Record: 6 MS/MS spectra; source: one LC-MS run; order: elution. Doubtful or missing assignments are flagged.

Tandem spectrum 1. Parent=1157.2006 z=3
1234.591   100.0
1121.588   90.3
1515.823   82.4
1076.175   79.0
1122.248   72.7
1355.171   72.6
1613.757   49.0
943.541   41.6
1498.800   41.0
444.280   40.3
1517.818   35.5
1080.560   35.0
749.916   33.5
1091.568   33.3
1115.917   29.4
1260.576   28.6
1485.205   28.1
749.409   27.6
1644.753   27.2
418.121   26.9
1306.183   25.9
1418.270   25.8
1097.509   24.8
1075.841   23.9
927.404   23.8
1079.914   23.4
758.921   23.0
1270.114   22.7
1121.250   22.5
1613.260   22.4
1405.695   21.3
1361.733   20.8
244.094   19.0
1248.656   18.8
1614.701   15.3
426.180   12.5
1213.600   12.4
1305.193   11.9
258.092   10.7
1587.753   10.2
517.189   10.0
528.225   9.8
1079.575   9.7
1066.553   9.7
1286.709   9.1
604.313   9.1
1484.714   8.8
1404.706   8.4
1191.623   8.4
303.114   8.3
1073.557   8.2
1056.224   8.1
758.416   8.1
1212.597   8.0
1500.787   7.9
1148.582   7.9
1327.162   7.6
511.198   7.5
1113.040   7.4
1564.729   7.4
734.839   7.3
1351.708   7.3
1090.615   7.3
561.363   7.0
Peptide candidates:
* NEPC[Carbamidomethyl]C[Carbamidomethyl]VGIDEAGRGPVLGPMVYGIC[Carbamidomethyl]YC[Carbamidomethyl]PLSK picked at isotope +1, 90%
Formula: C148H234N40O46S5
Intensity explained: 35%
Cleavages seen: 14 of 30
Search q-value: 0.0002
Fragment annotation: b2 244.094 | int(PC[Carbamidomethyl]C[Carbamidomethyl]) 418.121 | y4 444.280 | int(PC[Carbamidomethyl]C[Carbamidomethyl]V) 517.189 | y5 604.313 | y7 927.404 | y29^3+ 1075.841 | y29^3+ isotope 1076.175 | y9 1097.509 | y22^2+ 1212.597 | y10 1260.576 | y23^2+ 1270.114 | y25^2+ 1355.171 | y26^2+ 1404.706 | y27^2+ 1484.714 | y27^2+ isotope 1485.205 | y28^2+ 1564.729 | y13 1587.753 | y29^2+ 1613.260 | y29^2+ isotope 1613.757 | y14 1644.753

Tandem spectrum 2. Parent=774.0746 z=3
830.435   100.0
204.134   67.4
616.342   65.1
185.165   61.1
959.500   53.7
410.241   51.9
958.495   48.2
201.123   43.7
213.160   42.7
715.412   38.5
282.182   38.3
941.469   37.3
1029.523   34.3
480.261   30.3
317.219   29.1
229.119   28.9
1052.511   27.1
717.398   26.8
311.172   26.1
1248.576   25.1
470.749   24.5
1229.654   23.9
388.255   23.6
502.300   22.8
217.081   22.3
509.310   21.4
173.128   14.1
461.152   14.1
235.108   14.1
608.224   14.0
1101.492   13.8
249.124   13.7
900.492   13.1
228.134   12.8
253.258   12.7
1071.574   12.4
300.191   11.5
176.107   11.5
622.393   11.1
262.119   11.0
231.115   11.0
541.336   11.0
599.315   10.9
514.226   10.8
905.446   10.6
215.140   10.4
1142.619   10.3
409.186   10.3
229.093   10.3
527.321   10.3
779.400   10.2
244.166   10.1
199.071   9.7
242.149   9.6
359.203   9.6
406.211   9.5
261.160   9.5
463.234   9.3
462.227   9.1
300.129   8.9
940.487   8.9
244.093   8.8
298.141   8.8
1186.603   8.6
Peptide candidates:
* VLSIGAVFSEEDLQDVNNALGK picked at isotope +2, 90%
Formula: C101H164N26O36
Intensity explained: 65%
Cleavages seen: 13 of 21
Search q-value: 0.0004
Fragment annotation: int(LS-CO) 173.128 | a2 185.165 | int(SE-H2O) 199.071 | int(LS) 201.123 | y2 204.134 | b2 213.160 | int(SE) 217.081 | int(GAV) 228.134 | int(NN) 229.093 | int(DL) 229.119 | int(FS) 235.108 | int(LQ) 242.149 | int(QD) 244.093 | b3-H2O 282.182 | int(NNA) 300.129 | b3 300.191 | y3 317.219 | y4 388.255 | int(SEED) 461.152 | y9-H2O^2+ 470.749 | y5 502.300 | b6 541.336 | y6-NH3 599.315 | y6 616.342 | b7-H2O 622.393 | y7 715.412 | y8 830.435 | y9-H2O 940.487 | y9-NH3 941.469 | y9 958.495 | y9 isotope 959.500 | y10 1071.574 | y11 1186.603

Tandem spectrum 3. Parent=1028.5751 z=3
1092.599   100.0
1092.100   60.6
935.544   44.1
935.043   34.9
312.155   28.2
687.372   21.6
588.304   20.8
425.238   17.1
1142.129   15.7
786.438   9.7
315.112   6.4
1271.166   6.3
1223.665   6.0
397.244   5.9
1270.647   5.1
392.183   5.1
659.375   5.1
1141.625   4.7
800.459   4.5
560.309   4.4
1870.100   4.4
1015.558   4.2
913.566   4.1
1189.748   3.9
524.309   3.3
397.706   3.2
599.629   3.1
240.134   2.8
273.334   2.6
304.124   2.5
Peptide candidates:
* VIPVDIYVPGC[Carbamidomethyl]PPTAEALLYGVLQLQKK picked at isotope +2, 50%
* VIPVDIYVPGC[Carbamidomethyl]PPTAEALLYGVLQ[Deamidated]LQKK picked at isotope +1, 5%
* VIPVDIYVPGC[Carbamidomethyl]PPTAEALLYGVLQLQ[Deamidated]KK picked at isotope +1, 5%
* another sequence or form, 40%
Fragment annotation, assuming the first: int(PVD) 312.155 | int(PGC[Carbamidomethyl]) 315.112 | int(DIY) 392.183 | int(IPVD) 425.238 | b5 524.309 | int(PVDIY) 588.304 | int(PVDIYV) 687.372 | b7 800.459 | y8 913.566 | y17^2+ 935.043 | y17^2+ isotope 935.544 | y20^2+ 1092.100 | y20^2+ isotope 1092.599 | y21^2+ 1141.625 | y21^2+ isotope 1142.129 | y10 1189.748

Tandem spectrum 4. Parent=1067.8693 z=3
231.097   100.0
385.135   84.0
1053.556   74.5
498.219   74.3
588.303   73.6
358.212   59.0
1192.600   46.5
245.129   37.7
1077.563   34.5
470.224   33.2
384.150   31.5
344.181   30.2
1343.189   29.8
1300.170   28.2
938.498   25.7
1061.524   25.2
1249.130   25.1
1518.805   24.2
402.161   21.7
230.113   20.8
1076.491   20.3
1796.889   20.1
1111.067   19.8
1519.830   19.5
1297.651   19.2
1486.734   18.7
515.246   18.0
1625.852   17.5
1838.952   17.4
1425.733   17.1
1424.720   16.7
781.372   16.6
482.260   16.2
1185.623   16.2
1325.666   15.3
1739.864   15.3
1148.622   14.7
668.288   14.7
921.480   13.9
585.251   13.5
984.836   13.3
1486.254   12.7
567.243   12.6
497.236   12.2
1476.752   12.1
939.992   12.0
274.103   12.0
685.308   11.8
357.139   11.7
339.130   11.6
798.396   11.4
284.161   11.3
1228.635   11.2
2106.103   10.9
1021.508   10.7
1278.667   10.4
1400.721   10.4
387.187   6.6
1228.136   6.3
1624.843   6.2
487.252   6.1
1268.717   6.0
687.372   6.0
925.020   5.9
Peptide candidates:
* QTGDLSTIYDPAVVDSLFEARPHVPFLPD picked at isotope +2, 99%
Formula: C146H219N35O46
Intensity explained: 72%
Cleavages seen: 17 of 28
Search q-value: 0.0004
Fragment annotation: b2 230.113 | y2 231.097 | int(PF) 245.129 | int(TGD) 274.103 | y3 344.181 | int(PFL) 358.212 | b4-H2O 384.150 | b4-NH3 385.135 | int(TGDL) 387.187 | b4 402.161 | int(PAVVD) 482.260 | a5 487.252 | b5-H2O 497.236 | b5-NH3 498.219 | b5 515.246 | b6-NH3 585.251 | y5 588.303 | b7-H2O 685.308 | y6 687.372 | b8-H2O 798.396 | y8 921.480 | y19^2+ 1053.556 | precursor-NH3^3+ 1061.524 | b10-H2O 1076.491 | y20^2+ 1111.067 | y10 1148.622 | y21^2+ 1192.600 | y22^2+ 1249.130 | b24-H2O^2+ 1297.651 | y24^2+ 1343.189 | y12 1424.720 | y12 isotope 1425.733 | b27-NH3^2+ 1476.752 | y14 1624.843 | y14 isotope 1625.852 | y15 1739.864 | y16 1838.952 | y19 2106.103

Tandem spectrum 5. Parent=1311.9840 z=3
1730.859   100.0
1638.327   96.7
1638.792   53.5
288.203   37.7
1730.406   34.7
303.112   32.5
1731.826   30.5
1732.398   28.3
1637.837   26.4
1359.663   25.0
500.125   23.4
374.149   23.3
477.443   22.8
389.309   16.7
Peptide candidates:
* AC[Carbamidomethyl]AAVGQGGLMSLYEAMFAQYGLTC[Carbamidomethyl]GQILLTRPDLR picked at isotope +2, 20%
* AC[Carbamidomethyl]AAVGQGGLMSLYEAMFAQYGLTC[Carbamidomethyl]GQ[Deamidated]ILLTRPDLR picked at isotope +1, 15%
* AC[Carbamidomethyl]AAVGQGGLMSLYEAMFAQ[Deamidated]YGLTC[Carbamidomethyl]GQILLTRPDLR picked at isotope +1, 15%
* AC[Carbamidomethyl]AAVGQ[Deamidated]GGLMSLYEAMFAQYGLTC[Carbamidomethyl]GQILLTRPDLR picked at isotope +1, 10%
* another sequence or form, 40%
Fragment annotation, assuming the first: y2 288.203 | b3 303.112 | b4 374.149 | y29^2+ 1637.837 | y29^2+ isotope 1638.327

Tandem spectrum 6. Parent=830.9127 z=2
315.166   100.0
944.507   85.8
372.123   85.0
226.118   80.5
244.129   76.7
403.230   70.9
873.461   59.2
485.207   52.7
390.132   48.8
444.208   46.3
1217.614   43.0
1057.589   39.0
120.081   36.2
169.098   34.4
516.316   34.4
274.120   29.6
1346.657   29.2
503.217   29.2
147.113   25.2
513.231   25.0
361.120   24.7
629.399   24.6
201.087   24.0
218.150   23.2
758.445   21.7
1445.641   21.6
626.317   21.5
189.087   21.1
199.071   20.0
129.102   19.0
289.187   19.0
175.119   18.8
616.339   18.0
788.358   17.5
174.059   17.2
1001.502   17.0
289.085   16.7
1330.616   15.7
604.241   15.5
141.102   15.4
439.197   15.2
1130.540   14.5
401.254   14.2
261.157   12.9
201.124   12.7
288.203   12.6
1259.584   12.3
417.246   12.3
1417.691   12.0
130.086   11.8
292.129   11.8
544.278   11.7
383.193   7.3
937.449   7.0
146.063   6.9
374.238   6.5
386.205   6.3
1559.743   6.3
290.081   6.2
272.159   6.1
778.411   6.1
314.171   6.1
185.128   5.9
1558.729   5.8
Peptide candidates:
* [Carbamyl]-SIAEC[Carbamidomethyl]LADELINAAK, 90%
Formula: C69H117N19O26S
Intensity explained: 59%
Cleavages seen: 13 of 14
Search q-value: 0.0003
Fragment annotation: y1-H2O 129.102 | y1-NH3 130.086 | y1 147.113 | int(IA) 185.128 | int(AE) 201.087 | y2-NH3 201.124 | y2 218.150 | b2-H2O 226.118 | b2 244.129 | y3-NH3 272.159 | int(C[Carbamidomethyl]L) 274.120 | y3 289.187 | int(EC[Carbamidomethyl]) 290.081 | int(IAE) 314.171 | b3 315.166 | int(AEC[Carbamidomethyl]) 361.120 | y4-NH3 386.205 | y4 403.230 | b4 444.208 | y5 516.316 | b5 604.241 | y6 629.399 | y7 758.445 | b7 788.358 | y8 873.461 | y9 944.507 | y10 1057.589 | y11 1217.614 | y12 1346.657 | y13 1417.691

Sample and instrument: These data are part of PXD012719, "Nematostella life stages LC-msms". Sample origin: Nematostella vectensis. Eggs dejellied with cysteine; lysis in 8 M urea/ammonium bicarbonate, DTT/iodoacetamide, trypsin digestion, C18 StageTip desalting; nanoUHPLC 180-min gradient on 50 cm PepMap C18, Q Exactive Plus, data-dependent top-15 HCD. Protease for the digest: trypsin. Spectra were acquired by HCD fragmentation.